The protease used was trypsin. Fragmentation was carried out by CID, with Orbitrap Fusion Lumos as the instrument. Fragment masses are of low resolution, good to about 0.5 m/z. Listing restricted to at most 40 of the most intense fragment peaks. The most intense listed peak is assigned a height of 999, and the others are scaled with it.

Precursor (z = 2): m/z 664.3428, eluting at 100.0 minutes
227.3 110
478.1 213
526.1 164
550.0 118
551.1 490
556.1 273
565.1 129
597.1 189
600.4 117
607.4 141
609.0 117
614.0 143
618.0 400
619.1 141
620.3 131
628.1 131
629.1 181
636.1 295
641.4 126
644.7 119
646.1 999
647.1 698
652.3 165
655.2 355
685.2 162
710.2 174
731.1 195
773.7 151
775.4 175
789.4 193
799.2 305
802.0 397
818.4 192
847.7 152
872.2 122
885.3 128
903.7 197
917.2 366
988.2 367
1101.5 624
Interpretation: LILADALC[+125.0477]YAH
Match probability: 90%
Mods: N-ethylmaleimide on C8
Chemical formula: C61H94N14O17S
Calculated monoisotopic mass: 1326.6642 Da
Bonds covered: 6 of 10
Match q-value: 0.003
Protein's organism: Mus musculus
Order not shown by the fragments: C8-H11
Assignments: 1101.5: y9 or b9; 551.1: y9²⁺; 618.0: y4; 802.0: y6; 988.2: y8; 917.2: y7; 655.2: precursor-H2O²⁺; 731.1: y5; 597.1: b6; 710.2: b7; 526.1: b5; 619.1: y4+i